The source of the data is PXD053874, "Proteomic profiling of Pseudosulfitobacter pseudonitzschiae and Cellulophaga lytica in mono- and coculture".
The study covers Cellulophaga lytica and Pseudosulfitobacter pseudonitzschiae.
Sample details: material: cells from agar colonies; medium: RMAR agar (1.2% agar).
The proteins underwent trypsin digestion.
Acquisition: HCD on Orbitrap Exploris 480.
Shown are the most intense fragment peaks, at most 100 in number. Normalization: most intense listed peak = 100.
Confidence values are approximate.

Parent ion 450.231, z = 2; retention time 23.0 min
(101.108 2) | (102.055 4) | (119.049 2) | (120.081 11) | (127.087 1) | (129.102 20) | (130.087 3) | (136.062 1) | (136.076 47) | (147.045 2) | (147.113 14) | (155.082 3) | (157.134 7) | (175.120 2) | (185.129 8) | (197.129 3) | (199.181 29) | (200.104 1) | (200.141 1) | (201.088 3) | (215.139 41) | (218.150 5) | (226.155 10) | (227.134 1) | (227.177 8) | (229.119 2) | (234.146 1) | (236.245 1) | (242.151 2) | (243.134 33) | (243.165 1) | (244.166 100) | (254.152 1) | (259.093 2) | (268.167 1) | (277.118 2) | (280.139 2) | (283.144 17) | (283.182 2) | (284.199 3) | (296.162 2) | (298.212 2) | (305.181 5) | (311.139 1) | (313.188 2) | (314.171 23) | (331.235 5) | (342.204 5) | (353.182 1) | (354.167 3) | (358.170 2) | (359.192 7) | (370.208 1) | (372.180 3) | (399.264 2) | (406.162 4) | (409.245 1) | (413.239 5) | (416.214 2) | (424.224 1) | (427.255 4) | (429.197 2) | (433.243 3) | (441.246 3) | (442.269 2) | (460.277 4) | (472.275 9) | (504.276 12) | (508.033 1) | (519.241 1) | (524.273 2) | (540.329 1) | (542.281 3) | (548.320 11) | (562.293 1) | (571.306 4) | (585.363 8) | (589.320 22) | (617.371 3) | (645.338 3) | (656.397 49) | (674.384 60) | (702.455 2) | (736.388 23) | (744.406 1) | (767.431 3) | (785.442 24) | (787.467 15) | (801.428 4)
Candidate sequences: {"YFEELAK": "99%"}
Mods: none
Formula: C43H62N8O13
Calculated mass: 898.4436 Da
Intensity explained: 26%
From protein: alanine dehydrogenase (Celly_2973, F0RCQ8)
Residues: 131-137
Precursor neutral mass: 898.447 Da
Order not shown by the fragments: none
Annotation:
- y1, 147.113
- y2, 218.150
- y3, 331.235
- y4, 460.277
- y5, 589.320
- y6, 736.388
- b2, 311.139
- y1-H2O, 129.102
- y1-NH3, 130.087
- y2-H2O, 200.141
- y4-H2O, 442.269
- y5-H2O, 571.306
- a2, 283.144
- int EEL-H2O, 354.167
- int EEL, 372.180
- int FEE, 406.162
- immonium K, 101.108
- immonium E, 102.055
- immonium F, 120.081
- immonium Y, 136.076
Likely co-fragmented peptide: IEAILDPK/2 at m/z 449.77, with b2 243.134, y2 244.166, b3 314.171, y3 359.192, b4 427.255, y4 472.275, y5 585.363, y6 656.397, y7 785.442